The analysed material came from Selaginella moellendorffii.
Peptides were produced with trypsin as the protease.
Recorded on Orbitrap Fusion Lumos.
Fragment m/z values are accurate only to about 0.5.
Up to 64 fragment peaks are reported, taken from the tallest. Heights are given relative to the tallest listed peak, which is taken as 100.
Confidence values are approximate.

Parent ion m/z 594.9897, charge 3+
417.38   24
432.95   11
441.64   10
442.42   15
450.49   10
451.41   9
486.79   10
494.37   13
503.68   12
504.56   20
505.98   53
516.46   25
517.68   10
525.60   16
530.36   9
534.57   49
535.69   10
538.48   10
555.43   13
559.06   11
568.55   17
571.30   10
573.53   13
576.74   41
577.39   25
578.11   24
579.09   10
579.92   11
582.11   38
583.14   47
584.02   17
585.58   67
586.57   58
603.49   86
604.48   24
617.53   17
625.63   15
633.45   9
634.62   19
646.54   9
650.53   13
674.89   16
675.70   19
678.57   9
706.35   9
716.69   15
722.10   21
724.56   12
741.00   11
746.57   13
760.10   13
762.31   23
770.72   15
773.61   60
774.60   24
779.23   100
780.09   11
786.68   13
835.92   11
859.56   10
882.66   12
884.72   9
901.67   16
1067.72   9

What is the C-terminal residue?
R, that is, arginine.

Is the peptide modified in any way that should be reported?
Yes, the peptide is modified: oxidation on M2.

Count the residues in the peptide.
A total of 17 residues.

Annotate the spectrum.
y(3) +IER	417.38
y(4) +V	516.46
y(5) +S	603.49
y(6) +I	716.69
y(7) +G	773.61
y(8) +Q	901.67
y(10)++ +SA	530.36
y(15)++	762.31
b(7)	724.56
b(9) +SA	882.66
b(10)++ +Q	505.98
b(11) +G	1067.72
b(11)++	534.57
b(13)++ +IS	634.62
b(12)-H2O++	582.11
y(5) iso1	604.48
y(7) iso1	774.60

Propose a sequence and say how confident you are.
LM[+15.9949]LAHAASAQGISVIER - 99%

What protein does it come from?
Dihydrolipoyl dehydrogenase (SELMODRAFT_134914, D8T9F7), residues 342 to 358 (other genes whose proteins hold it: 1).

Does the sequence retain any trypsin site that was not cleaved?
No, none.

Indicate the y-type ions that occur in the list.
y3, y4, y5, y6, y7, y8, y10 and y15.

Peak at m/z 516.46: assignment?
That peak, m/z 516.46, is y(4): the last 4 residues (VIER), charge 1+.